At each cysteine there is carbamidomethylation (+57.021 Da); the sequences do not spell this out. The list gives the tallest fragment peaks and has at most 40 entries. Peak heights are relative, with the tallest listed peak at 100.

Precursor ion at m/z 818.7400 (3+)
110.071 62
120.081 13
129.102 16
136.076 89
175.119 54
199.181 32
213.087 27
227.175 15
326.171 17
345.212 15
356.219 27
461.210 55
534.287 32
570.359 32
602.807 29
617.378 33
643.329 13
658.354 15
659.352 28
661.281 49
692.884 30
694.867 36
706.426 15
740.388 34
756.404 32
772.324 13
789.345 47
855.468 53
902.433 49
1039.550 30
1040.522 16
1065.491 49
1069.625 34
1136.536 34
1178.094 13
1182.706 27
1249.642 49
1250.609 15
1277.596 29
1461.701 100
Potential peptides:
* [+42.0106]-GYNPGLLVHPDLAYLQAEGGGDR | firm
Elemental formula: C109H164N30O35
Theoretical neutral mass: 2453.1975 Da
Mass error: +0.3 ppm
Backbone bonds with an ion: 10 of 22
Protein: Nuclear factor NF-kappa-B p105 subunit (NFKB1, P19838)
Order not fixed by the main ion series: Y2-N3, P4-H9, P10-L12, A17-E18, G19-D22
Annotation: 175.119 -> y1, 461.210 -> y5, 661.281 -> y7, 789.345 -> y8, 902.433 -> y9, 1065.491 -> y10, 1136.536 -> y11, 1461.701 -> y14, 1039.550 -> y20^2, 1178.094 -> y22^2, 772.324 -> y8-17, 199.181 -> int(LL-28), 213.087 -> int(PD), 227.175 -> int(LL), 326.171 -> int(PDL), 617.378 -> int(PGLLVH), 110.071 -> imm(H), 136.076 -> imm(Y)

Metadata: Origin (species): Homo sapiens. Protease used: trypsin. For these spectra the fragmentation method was HCD.